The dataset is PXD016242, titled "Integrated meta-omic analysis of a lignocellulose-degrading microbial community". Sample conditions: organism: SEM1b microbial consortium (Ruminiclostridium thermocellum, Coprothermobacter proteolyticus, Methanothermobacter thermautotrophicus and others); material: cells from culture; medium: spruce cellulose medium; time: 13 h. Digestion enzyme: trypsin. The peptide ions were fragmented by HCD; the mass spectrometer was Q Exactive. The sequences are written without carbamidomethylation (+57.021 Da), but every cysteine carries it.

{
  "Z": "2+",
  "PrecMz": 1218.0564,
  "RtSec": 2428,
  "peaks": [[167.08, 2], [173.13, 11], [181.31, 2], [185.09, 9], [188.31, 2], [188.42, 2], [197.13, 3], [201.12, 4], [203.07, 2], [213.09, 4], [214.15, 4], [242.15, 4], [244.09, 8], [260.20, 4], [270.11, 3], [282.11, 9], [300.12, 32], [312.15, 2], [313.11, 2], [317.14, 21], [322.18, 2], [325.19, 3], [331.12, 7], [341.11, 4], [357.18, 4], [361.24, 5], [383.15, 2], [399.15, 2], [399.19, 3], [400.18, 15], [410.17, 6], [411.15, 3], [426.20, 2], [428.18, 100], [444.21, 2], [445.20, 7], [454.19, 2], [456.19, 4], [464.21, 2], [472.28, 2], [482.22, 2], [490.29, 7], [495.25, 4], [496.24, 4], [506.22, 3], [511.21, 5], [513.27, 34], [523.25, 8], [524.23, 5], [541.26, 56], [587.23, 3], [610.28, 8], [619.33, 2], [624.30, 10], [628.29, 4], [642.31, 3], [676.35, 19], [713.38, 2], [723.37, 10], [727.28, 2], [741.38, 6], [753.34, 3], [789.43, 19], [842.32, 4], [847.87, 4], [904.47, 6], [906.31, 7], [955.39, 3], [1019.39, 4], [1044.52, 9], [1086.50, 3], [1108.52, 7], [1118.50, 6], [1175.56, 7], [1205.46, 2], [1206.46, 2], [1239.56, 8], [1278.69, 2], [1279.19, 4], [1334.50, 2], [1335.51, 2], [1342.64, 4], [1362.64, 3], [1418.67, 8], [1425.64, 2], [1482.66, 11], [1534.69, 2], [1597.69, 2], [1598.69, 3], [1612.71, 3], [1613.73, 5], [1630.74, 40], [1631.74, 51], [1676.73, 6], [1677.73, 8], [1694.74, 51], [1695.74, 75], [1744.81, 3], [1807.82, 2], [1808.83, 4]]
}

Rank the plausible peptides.
TVPSDQIPDGWMGM(+15.99)DIGEETIK
Posterior probability: 90%
Next best: TVPSDQIPDGWM(+15.99)GMDIGEETIK (5%)
Too few site-determining ions to place the modification firmly.

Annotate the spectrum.
173.13 a(2); 201.12 b(2); 260.20 y(2); 270.11 int(PDG); 282.11 int(PSD-H2O); 300.12 int(PSD); 313.11 int(SDQ-H2O); 331.12 int(SDQ); 357.18 int(DQI); 361.24 y(3); 399.19 int(VPSD); 428.18 int(PSDQ); 444.21 int(SDQI); 456.19 int(PDGW); 472.28 y(4)-H2O; 482.22 b(5)-H2O; 490.29 y(4); 541.26 int(PSDQI); 587.23 int(PDGWM); 610.28 b(6)-H2O; 619.33 y(5); 628.29 b(6); 676.35 y(6); 713.38 a(7); 723.37 b(7)-H2O; 741.38 b(7); 789.43 y(7); 847.87 y(15)^2+; 904.47 y(8); 1044.52 y(10)-CH4SO; 1108.52 y(10); 1175.56 y(11)-CH4SO; 1239.56 y(11); 1418.67 y(13)-CH4SO; 1425.64 y(12); 1482.66 y(13); 1597.69 y(14); 1598.69 y(14) iso1; 1630.74 y(15)-CH4SO; 1631.74 y(15)-CH4SO iso1; 1676.73 y(15)-H2O; 1677.73 y(15)-H2O iso1; 1694.74 y(15); 1695.74 y(15) iso1; 1807.82 y(16); 1808.83 y(16) iso1

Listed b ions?
b2, b6 and b7.

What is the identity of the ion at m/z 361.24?
You are looking at y(3) at m/z 361.24, which corresponds to the last 3 residues (TIK), charge 1+.

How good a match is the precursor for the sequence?
The calculated m/z equals 1218.0589; accordingly, the error equals -2.0 ppm.